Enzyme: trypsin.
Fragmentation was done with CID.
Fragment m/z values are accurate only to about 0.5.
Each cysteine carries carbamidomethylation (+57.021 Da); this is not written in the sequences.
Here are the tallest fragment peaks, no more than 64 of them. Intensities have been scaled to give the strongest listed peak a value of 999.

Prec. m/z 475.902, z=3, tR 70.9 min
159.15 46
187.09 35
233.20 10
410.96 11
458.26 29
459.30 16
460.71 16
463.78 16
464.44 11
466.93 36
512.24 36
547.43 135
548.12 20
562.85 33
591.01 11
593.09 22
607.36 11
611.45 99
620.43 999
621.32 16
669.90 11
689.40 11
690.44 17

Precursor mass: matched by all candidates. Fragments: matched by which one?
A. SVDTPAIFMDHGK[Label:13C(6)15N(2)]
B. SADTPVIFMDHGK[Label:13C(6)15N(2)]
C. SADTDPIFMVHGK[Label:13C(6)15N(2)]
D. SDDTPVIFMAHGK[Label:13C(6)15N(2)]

A fits best.

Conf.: 0.99
Ion assignments:
y9(2+)	512.24
y10(2+)	562.85
y11(2+)	620.43
b2	187.09
y11-H2O(2+)	611.45
a2	159.15